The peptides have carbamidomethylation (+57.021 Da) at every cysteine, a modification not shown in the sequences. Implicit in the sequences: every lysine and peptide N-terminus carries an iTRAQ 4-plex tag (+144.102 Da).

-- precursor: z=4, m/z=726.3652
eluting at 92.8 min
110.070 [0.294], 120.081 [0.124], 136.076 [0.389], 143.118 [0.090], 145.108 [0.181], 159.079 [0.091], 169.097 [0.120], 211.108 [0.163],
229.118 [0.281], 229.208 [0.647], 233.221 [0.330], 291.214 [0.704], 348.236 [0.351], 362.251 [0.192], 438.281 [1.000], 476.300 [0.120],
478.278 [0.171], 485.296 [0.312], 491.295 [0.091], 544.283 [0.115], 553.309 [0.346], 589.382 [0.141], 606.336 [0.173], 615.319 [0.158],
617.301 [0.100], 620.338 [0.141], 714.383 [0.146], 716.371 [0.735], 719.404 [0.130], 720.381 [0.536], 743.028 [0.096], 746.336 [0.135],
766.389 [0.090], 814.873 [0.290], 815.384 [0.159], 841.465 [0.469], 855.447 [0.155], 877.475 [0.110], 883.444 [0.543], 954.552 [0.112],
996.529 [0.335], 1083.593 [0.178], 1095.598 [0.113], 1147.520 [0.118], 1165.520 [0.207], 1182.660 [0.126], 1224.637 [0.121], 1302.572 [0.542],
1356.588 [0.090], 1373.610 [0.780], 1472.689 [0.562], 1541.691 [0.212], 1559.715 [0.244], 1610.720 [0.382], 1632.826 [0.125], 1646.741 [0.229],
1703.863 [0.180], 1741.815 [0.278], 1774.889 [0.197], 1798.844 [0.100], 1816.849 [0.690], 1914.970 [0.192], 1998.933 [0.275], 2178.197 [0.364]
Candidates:
#1 TENQENGTFHAVSSLGLSAVYDFK, high
Modifications: only the fixed ones
Formula: C123[13C]6H196N32[15N]2O42
Theoretical neutral mass: 2901.4388 Da
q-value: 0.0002
Observed mass: 2901.432 Da
Order not fixed by the main ion series: T1-Q4, N6-F9, L15-G16, L17-V20
Identified fragments:
| m/z | ion |
|---|---|
| 110.070 | immonium H |
| 120.081 | immonium F |
| 136.076 | immonium Y |
| 145.108 | whole tag |
| 291.214 | y1 |
| 438.281 | y2 |
| 553.309 | y3 |
| 617.301 | b4 |
| 620.338 | y10-NH3++ |
| 716.371 | y4 |
| 746.336 | b5 |
| 814.873 | b14-H2O++ |
| 1147.520 | b9-H2O |
| 1165.520 | b9 |
| 1302.572 | b10 |
| 1356.588 | b11-NH3 |
| 1373.610 | b11 |
| 1472.689 | b12 |
| 1541.691 | b13-H2O |
| 1559.715 | b13 |
| 1646.741 | b14 |
| 1741.815 | b15-H2O |
| 1798.844 | b16-H2O |
| 1816.849 | b16 |
| 1998.933 | b18-H2O |

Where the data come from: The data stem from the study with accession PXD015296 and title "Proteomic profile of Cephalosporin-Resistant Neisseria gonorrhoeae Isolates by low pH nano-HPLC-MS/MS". Material from Neisseria gonorrhoeae was analysed. The study compares the whole-cell proteomes of three extended-spectrum cephalosporin-resistant Neisseria gonorrhoeae clinical isolates with the susceptible reference strain ATCC 49226 to explore resistance mechanisms. All four strains were labelled with iTRAQ 4plex, mixed, and fractionated by high-pH reversed-phase chromatography before low-pH nano-LC-MS/MS. The proteins were cleaved with trypsin. Acquisition was done on Q Exactive.